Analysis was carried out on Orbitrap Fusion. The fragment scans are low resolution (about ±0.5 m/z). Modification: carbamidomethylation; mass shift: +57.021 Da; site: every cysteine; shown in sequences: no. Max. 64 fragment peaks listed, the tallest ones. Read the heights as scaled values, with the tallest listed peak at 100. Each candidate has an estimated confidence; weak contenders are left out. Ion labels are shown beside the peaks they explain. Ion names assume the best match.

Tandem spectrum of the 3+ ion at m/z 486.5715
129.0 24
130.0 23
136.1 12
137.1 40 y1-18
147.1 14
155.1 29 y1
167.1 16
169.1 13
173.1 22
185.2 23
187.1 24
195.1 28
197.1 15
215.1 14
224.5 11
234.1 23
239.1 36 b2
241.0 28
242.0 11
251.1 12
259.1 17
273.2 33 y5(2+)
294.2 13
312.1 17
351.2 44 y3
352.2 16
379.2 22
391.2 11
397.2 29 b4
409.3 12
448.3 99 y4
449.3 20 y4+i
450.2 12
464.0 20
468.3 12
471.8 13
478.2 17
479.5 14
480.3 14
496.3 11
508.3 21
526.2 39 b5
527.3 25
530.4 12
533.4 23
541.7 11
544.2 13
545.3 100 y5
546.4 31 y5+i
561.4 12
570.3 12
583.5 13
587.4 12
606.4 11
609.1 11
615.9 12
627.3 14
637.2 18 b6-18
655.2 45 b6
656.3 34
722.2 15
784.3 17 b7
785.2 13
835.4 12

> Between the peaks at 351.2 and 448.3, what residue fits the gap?
Spacing 97.1 -> proline (P), residue mass 97.1.

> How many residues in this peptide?
Peptide length = 13 residues.

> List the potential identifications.
HTSAEEEEPPPVK[Label:13C(6)15N(2)] (prob. 0.99)

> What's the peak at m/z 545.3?
mz=545.3; ion=y5; description=the last 5 residues (PPPVK), charge 1+

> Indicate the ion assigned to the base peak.
The peak at m/z 545.3 is the ion y5, which here means the last 5 residues (PPPVK), charge 1+.

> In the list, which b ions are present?
b2, b4, b5, b6 and b7.